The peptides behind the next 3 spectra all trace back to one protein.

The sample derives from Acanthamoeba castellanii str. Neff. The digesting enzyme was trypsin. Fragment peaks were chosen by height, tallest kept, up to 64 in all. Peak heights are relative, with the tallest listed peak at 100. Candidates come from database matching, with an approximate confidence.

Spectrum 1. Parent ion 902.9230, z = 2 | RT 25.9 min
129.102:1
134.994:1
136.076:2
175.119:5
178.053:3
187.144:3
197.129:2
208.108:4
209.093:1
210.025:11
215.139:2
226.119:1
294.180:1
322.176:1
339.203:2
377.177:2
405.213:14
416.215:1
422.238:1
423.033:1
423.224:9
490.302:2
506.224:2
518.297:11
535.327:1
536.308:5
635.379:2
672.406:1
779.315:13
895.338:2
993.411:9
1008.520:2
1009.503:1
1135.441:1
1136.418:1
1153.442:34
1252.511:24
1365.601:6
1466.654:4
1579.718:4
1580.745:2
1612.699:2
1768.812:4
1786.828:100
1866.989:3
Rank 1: QPLTLVC[Carbamidomethyl]VDGSEESDR, very strong, 99%
Peaks accounted for:
y10+	1153.442
y11+	1252.511
y7+	779.315
b4-NH3+	423.224
y9+	993.411
y12+	1365.601
y1+	175.119
b5-NH3+	536.308
y13+	1466.654
b2-H2O+	208.108
y14+	1579.718
int(LT-CO)	187.144
b9-H2O+	1008.520
int(LT)	215.139
b15-H2O+	1612.699
b6-NH3+	635.379
b3+	339.203
int(LT-H2O)	197.129
y3+	377.177
y4+	506.224
y10-NH3+	1136.418
b4-H2O+	422.238
b9-NH3+	1009.503
b2-NH3+	209.093
b5-H2O+	535.327
b3-NH3+	322.176
b2+	226.119
y10-H2O+	1135.441

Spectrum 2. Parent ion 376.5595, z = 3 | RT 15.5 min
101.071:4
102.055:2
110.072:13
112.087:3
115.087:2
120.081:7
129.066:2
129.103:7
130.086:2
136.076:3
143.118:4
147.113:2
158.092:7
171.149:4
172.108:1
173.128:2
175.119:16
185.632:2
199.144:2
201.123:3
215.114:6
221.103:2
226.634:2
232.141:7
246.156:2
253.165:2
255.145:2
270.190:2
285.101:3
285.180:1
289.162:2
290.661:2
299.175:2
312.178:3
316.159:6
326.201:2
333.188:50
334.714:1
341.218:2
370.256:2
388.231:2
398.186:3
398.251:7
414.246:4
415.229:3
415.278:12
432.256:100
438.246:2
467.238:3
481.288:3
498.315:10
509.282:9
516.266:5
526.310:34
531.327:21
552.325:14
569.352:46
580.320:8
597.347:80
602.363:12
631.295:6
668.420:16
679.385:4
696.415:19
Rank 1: LRGAQAVVTGR, very strong, 99%
Peaks accounted for:
y4+	432.256
b6+	597.347
y3+	333.188
a6+	569.352
b5+	526.310
y5+	531.327
b7+	696.415
a7+	668.420
y1+	175.119
y6+	602.363
a5+	498.315
b5-NH3+	509.282
b6-NH3+	580.320
y2+	232.141
y1-NH3+	158.092
b4+	398.251
y3-NH3+	316.159
y2-NH3+	215.114
imm(Q)	101.071
int(VV-CO)	171.149
b7-NH3+	679.385
y4-H2O+	414.246
y4-NH3+	415.229
imm(R-NH3)	112.087
int(VT)	201.123
b6-NH3++	290.661
int(GA)	129.066
b2-NH3+	253.165
int(VT-CO)	173.128
b6++	299.175
a4+	370.256
b5-NH3++	255.145
int(VV)	199.144
b2+	270.190

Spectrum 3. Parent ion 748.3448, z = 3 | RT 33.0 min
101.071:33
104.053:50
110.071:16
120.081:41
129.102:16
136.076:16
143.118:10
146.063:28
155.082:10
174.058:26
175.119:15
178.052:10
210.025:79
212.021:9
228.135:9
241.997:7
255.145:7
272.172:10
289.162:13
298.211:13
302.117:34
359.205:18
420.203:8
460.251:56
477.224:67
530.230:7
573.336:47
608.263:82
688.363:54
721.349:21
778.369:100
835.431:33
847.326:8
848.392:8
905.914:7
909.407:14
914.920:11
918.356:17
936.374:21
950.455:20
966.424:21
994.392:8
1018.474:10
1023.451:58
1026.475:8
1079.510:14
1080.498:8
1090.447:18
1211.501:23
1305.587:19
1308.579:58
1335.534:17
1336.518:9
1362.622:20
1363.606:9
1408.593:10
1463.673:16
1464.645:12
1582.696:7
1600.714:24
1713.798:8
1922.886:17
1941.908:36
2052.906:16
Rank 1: [Acetyl]-MQLDLHTGPEEDFDITSPR, very strong, 99%
Peaks accounted for:
y4+	460.251
y6+	688.363
imm(M)	104.053
y5+	573.336
imm(F)	120.081
y17+	1941.908
b2+	302.117
y7+	835.431
imm(Q)	101.071
a1+	146.063
b1+	174.058
y14+	1600.714
y12+	1362.622
y8+	950.455
y11+	1305.587
y3+	359.205
y13+	1463.673
imm(H)	110.071
y1+	175.119
y9+	1079.510
y16++	914.920
b12+	1408.593
int(GP)	155.082
b9-NH3+	1018.474
y2+	272.172
y18-H2O++	1026.475
y15+	1713.798
y15-H2O++	848.392
y14-H2O+	1582.696
y16-H2O++	905.914
y2-NH3+	255.145
b4+	530.230

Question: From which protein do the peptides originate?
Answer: Universal stress domain containing protein (ACA1_244800, L8GK21).

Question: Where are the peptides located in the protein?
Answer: MQLDLHTGPEEDFDITSPR (1-19), QPLTLVCVDGSEESDR (20-35), LRGAQAVVTGR (118-128).

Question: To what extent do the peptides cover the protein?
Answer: Residues covered: 46; residues in the protein: 166; coverage: 28%.